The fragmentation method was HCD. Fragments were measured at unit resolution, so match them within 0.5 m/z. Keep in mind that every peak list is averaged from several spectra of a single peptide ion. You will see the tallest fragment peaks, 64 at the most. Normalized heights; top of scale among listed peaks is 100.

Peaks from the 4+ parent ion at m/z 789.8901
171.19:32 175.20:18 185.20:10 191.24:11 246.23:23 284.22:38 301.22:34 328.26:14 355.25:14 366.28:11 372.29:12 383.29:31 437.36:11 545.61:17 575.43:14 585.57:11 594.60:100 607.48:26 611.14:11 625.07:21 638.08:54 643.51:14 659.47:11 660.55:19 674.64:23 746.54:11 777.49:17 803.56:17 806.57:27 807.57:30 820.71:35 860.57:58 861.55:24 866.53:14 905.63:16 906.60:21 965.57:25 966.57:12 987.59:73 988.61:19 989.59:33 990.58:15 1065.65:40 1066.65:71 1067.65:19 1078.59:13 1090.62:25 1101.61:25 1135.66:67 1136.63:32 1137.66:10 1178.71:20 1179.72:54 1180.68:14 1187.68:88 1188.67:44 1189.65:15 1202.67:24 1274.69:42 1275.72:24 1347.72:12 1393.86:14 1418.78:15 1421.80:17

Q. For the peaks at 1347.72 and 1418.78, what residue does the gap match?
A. Gap 71.06: alanine (A), residue mass 71.04.

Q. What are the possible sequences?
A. AVVSLHPAGSTDPDAVAFFSPTEGGSYLHAR
Confidence in the match: confident, 99%
Alternatives: none close

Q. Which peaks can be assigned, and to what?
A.
594.60 → y11²⁺
1187.68 → y11
1135.66 → b12
860.57 → y8
638.08 → y12²⁺
1188.67 → y11 M+1
1274.69 → y12
820.71 → y15²⁺
989.59 → y9
171.19 → b2
1136.63 → b12 M+1
383.29 → y3
607.48 → b6
1090.62 → y10
861.55 → y8 M+1
674.64 → b14²⁺
246.23 → y2
175.20 → y1
803.56 → y7
1421.80 → y13
905.63 → y17²⁺
1418.78 → b15
990.58 → y9 M+1
1347.72 → b14
659.47 → y5
366.28 → y3-NH3
746.54 → y6

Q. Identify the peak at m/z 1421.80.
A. Identity of m/z 1421.80: y13 - the last 13 residues (FSPTEGGSYLHAR), charge 1+.

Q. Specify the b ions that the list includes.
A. b2, b6, b12, b14 and b15.

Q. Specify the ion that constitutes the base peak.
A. Peak m/z 594.60 -> y11²⁺: the last 11 residues (PTEGGSYLHAR), charge 2+.